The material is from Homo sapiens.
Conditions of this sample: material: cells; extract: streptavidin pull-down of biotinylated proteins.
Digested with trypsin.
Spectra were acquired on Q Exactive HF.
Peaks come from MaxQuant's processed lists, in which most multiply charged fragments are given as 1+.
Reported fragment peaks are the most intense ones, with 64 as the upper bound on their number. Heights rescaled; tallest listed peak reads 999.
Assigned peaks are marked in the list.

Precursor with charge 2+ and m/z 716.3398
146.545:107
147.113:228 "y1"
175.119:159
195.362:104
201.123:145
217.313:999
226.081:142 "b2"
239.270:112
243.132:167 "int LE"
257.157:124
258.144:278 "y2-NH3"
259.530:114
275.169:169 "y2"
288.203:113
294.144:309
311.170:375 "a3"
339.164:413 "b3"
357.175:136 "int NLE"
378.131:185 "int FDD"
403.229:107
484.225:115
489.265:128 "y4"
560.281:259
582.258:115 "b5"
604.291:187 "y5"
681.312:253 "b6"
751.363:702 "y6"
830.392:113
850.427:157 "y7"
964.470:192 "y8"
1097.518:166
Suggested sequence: [-17.0265]-QNLENVFDDVQK
Assignment confidence: 99%
Modified residues: cyclisation to pyroglutamate on the N-terminus | Molecular formula: C62H94N16O23 | Calculated mass: 1430.6678 Da | Precursor error: -1.9 ppm | Share of listed intensity explained: 56% | Cleavages seen: 9 of 11 | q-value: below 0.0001 | Protein match: Golgin subfamily A member 4 (GOLGA4, Q13439) | Protein positions: 1829-1840 | Taxon: Homo sapiens | Observed mass: 1430.665 Da